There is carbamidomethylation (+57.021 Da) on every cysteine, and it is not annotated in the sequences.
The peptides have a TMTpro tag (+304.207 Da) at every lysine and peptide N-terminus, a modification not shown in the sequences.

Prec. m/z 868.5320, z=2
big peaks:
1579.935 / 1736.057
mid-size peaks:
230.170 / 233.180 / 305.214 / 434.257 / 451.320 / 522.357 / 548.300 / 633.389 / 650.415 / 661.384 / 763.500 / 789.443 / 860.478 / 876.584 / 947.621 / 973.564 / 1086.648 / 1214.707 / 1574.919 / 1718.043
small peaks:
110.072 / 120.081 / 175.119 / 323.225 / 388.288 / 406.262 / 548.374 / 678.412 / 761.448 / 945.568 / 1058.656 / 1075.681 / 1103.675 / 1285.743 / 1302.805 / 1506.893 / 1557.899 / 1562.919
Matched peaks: 451.320: y1 +K; 522.357: y2 +A; 650.415: y3 +Q; 763.500: y4 +L; 876.584: y5 +L; 947.621: y6 +A; 1075.681: y7 +Q; 1302.805: y9 +NL; 434.257: b1 +E; 548.300: b2 +N; 661.384: b3 +L; 789.443: b4 +Q; 860.478: b5 +A; 973.564: b6 +L; 1086.648: b7 +L; 1214.707: b8 +Q; 1285.743: b9 +A; 1058.656: y7-NH3; 406.262: a1; 633.389: a3; 761.448: a4; 945.568: a6; 1736.057: precursor; 305.214: tag ion
First choice: ENLQALLQAK - 0.99
Elemental formula: C65[13C]14H136N16[15N]4O22
Intensity explained: 71%
Bonds covered: 9 of 9
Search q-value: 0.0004
Protein match: Ankycorbin isoform X1 (RAI14, A0A9F2WDZ8)
Position in protein: 840-849
Order not fixed by the main ion series: none

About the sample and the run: Species: Python bivittatus. Sample details: material: heart ventricle tissue; mixed: pooled feeding timepoints (TMT multiplex). The sample was digested using trypsin. Data acquired on Q Exactive HF-X. Peaks come from MaxQuant's processed lists, in which most multiply charged fragments are given as 1+.